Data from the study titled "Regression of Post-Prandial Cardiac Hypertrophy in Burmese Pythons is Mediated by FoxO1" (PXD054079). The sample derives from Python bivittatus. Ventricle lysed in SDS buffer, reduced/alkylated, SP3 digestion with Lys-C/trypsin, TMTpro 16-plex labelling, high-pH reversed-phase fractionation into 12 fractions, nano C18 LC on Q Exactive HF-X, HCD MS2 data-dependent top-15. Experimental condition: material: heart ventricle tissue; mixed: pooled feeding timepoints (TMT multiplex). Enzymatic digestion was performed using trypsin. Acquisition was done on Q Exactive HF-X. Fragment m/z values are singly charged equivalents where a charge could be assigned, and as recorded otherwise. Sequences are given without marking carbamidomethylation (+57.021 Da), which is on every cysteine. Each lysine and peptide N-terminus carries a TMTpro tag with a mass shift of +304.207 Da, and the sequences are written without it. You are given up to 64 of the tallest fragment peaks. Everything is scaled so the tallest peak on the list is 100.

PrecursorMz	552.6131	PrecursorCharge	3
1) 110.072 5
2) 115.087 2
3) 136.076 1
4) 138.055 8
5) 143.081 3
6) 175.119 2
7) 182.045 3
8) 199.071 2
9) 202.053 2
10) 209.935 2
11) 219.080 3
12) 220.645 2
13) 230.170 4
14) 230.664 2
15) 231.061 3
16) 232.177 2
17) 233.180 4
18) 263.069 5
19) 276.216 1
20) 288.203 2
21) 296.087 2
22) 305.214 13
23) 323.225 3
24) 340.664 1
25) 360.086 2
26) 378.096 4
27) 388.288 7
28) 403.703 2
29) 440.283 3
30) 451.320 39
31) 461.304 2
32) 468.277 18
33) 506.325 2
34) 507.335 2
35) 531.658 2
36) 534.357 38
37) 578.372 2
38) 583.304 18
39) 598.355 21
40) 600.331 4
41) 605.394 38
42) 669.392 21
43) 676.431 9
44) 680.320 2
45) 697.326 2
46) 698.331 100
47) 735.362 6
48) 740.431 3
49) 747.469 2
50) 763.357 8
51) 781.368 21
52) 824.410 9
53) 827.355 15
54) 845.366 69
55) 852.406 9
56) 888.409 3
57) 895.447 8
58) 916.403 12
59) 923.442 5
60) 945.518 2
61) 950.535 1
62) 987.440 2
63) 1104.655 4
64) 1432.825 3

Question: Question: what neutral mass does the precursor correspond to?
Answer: The calculation (m/z − 1.00728) × 3 returns 1654.817 Da.

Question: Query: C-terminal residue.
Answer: Lysine [K].

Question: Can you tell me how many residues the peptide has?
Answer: 9 residues.

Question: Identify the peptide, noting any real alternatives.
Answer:
1) YDDM(ox)AAAM(ox)K 0.99

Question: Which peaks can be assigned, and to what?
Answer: internal AA-CO (115.087) | imm(Y) (136.076) | internal AA (143.081) | internal M(ox)A (219.080) | internal DD (231.061) | internal DM(ox) (263.069) | cleaved tag (305.214) | internal DDM(ox) (378.096) | a1 (440.283) | y1 (451.320) | b1 (468.277) | y2-CH4SO (534.357) | b2 (583.304) | y2 (598.355) | y3-CH4SO (605.394) | y3 (669.392) | y4-CH4SO (676.431) | b3-H2O (680.320) | b3 (698.331) | y4 (740.431) | y5-CH4SO (747.469) | b4-CH4SO (781.368) | b4-H2O (827.355) | b4 (845.366) | b5-CH4SO (852.406) | a5 (888.409) | b5 (916.403) | b6-CH4SO (923.442) | b6 (987.440)

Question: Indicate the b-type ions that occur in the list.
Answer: b1, b2, b3, b4, b5 and b6.